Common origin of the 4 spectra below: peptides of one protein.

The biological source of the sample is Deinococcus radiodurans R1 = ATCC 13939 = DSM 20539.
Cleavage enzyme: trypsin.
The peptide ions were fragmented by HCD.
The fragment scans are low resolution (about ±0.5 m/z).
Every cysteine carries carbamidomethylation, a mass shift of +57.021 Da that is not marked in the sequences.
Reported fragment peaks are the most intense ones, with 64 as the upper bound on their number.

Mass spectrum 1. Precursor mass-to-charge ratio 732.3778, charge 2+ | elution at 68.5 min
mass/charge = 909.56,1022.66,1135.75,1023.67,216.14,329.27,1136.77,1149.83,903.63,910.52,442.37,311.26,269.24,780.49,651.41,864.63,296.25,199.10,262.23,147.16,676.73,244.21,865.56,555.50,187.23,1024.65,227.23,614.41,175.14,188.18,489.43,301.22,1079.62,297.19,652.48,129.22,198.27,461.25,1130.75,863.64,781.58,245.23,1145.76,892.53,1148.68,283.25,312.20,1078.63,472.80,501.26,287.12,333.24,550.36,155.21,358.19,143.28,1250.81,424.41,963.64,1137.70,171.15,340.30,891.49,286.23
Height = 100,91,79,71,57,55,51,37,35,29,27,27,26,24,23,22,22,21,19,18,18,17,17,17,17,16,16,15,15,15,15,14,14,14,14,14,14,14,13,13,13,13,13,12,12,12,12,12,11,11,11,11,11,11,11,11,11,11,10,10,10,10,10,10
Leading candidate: NTLLLEEYNQAR, secure
Identified fragments:
ion	m/z
y1	175.14
b2-H2O	198.27
b2-NH3	199.10
b2	216.14
a3	301.22
b3-H2O	311.26
b3	329.27
b4-H2O	424.41
b4	442.37
b5	555.50
y5	651.41
y6	780.49
y6 isotope	781.58
y7-H2O	891.49
y7-NH3	892.53
y7	909.56
y7 isotope	910.52
y8	1022.66
y8 isotope	1023.67
y9	1135.75
y9 isotope	1136.77

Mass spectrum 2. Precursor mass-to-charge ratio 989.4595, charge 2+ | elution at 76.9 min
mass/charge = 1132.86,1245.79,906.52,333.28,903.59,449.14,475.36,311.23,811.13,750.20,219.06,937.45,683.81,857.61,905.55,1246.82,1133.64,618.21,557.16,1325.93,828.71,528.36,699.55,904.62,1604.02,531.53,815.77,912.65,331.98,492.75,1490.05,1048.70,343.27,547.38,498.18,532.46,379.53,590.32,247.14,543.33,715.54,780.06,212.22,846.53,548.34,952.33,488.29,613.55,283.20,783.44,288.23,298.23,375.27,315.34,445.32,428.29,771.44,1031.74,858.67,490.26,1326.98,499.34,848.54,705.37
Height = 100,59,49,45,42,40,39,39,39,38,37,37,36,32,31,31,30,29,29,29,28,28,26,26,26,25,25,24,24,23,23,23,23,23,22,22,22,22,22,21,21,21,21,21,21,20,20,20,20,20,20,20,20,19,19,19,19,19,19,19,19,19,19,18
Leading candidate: M(ox)VQDGWITQNQADAAWK, secure
Identified fragments:
ion	m/z
a2	219.06
b2	247.14
y2-H2O	315.34
y2	333.28
b3	375.27
y4	475.36
b4	490.26
b5	547.38
y5	590.32
a6	705.37
b6-H2O	715.54
y7-H2O	771.44
b7-H2O	828.71
b7	846.53
y8	903.59
y8 isotope	904.62
y9	1031.74
y10	1132.86
y11	1245.79
y11 isotope	1246.82
y14	1604.02

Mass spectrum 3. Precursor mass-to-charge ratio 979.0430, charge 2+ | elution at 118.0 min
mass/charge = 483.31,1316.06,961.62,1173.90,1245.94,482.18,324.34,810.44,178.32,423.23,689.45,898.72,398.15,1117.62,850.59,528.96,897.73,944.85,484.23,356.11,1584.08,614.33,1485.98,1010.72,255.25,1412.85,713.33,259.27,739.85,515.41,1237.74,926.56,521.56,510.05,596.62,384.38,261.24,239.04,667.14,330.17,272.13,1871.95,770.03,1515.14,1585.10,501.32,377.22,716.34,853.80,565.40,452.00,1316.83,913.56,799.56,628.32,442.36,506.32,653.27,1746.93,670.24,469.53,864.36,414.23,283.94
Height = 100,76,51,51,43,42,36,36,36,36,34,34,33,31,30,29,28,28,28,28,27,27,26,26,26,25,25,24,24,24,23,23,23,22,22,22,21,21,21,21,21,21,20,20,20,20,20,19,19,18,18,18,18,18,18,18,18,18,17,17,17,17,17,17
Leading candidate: DLTLAQAAYLTSLIPNPR, secure
Identified fragments:
ion	m/z
y2-NH3	255.25
y2	272.13
b3	330.17
y4	483.31
y4 isotope	484.23
y5	596.62
b7	713.33
y8	897.73
y9	1010.72
y10	1173.90
y12	1316.06
y14	1515.14

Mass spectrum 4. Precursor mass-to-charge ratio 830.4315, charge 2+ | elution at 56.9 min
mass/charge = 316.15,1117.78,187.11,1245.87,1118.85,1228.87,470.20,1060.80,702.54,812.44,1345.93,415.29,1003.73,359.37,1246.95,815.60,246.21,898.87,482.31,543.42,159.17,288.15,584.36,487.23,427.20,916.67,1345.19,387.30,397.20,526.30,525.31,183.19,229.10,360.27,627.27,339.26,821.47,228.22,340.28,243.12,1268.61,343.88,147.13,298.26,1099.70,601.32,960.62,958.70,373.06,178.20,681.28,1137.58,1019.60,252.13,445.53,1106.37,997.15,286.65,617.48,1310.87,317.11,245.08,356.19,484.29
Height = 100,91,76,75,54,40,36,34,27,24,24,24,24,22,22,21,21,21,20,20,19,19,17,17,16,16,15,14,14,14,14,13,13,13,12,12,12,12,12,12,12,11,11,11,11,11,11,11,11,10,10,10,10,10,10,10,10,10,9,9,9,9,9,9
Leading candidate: GEEVQGGSTLTNQLVK, secure
Identified fragments:
ion	m/z
y1	147.13
a2	159.17
b2	187.11
y2-H2O	228.22
y2	246.21
a3	288.15
b3-H2O	298.26
b3	316.15
y3	359.37
a4	387.30
b4-H2O	397.20
b4	415.29
y4	487.23
b5-H2O	525.31
b5-NH3	526.30
b5	543.42
y5-NH3	584.36
y5	601.32
y6	702.54
y7	815.60
p-H2O++	821.47
y8	916.67
b10	958.70
y9	1003.73
y10	1060.80
y11-H2O	1099.70
y11	1117.78
y11 isotope	1118.85
y12	1245.87
y12 isotope	1246.95

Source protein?
peptidoglycan glycosyltransferase (DR_1417, Q9RUG9).

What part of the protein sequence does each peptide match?
GEEVQGGSTLTNQLVK (134-149), NTLLLEEYNQAR (150-161), DLTLAQAAYLTSLIPNPR (220-237), MVQDGWITQNQADAAWK (258-274).

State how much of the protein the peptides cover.
Of the 1009 residues in the protein, the peptides cover 63, or 6%.